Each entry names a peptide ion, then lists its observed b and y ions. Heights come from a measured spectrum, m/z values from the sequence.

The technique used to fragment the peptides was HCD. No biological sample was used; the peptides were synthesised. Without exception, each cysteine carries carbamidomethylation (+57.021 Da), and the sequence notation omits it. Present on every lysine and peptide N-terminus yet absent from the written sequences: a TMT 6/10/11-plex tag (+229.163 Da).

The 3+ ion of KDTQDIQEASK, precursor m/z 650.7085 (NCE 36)
523.798  100 "b5 2+"
351.731  27 "b2 2+"
534.345  22 "y3"
376.276  19 "y1"
663.387  18 "y4"
463.308  17 "y2"
580.340  15 "b6 2+"
644.369  15 "b7 2+"
791.446  12 "y5"
1046.588  12 "b5"
904.530  9 "y6"
708.890  8 "b8 2+"
466.284  6 "b4 2+"
1019.557  4 "y7"
402.255  3 "b3 2+"
702.455  3 "b2"
1248.663  3 "y9"

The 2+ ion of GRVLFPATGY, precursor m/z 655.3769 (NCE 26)
536.329  100 "b8 2+"
564.840  87 "b9 2+"
802.514  64 "b5"
508.240  51 "y5"
970.604  50 "b7"
485.805  45 "b7 2+"
401.760  24 "b5 2+"
450.287  23 "b6 2+"
340.150  22 "y3"
1071.651  20 "b8"
239.103  18 "y2"
182.081  13 "y1"
1128.673  10 "b9"

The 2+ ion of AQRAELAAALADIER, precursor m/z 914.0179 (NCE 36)
417.246  100 "y3"
705.899  73 "b12 2+"
175.119  70 "y1"
1410.790  29 "b12"
556.325  23 "b9 2+"
612.867  16 "b10 2+"
826.962  12 "b14 2+"
648.385  11 "b11 2+"
301.207  10 "b1"
785.447  10 "b5"
1042.589  10 "y10"
520.806  9 "b8 2+"
585.367  9 "b3"
1242.669  9 "y12"
429.266  7 "b2"
304.162  6 "y2"
532.273  6 "y4"
929.505  6 "y9"
485.288  5 "b7 2+"
762.441  5 "b13 2+"
1111.642  5 "b9"
787.431  4 "y7"
858.468  4 "y8"
969.568  4 "b7"
1652.917  4 "b14"
603.310  3 "y5"
699.889  3 "y13 2+"
716.394  3 "y6"
763.918  3 "y14 2+"
1040.605  3 "b8"
1171.632  3 "y11"
1224.726  3 "b10"
656.404  2 "b4"
898.531  2 "b6"
1295.763  2 "b11"

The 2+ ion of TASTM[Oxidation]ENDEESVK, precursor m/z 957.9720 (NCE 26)
376.276  100 "y1"
820.461  100 "y5"
562.376  50 "y3"
1095.483  50 "b8"

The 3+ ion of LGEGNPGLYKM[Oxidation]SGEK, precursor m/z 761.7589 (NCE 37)
700.383  100 "b5"
343.254  49 "b1"
744.435  49 "b10 2+"
376.276  45 "y1"
649.372  43 "y4"
529.318  42 "b3"
562.340  40 "y3"
967.541  30 "b8"
854.457  25 "b7"
586.340  19 "b4"
792.447  19 "y10 2+"
1130.604  17 "b9"
400.276  13 "b2"
971.011  11 "y14 2+"
505.318  8 "y2"
658.868  8 "y7 2+"
796.407  8 "y5"
797.435  8 "b6"
877.979  8 "y12 2+"
954.500  8 "b14 2+"
325.190  6 "y4 2+"
577.336  6 "y6 2+"
715.410  4 "y8 2+"
743.921  4 "y9 2+"
861.468  4 "b12 2+"
1153.665  4 "y6"
849.468  2 "y11 2+"
942.500  2 "y13 2+"
1316.728  2 "y7"
1721.930  2 "b12"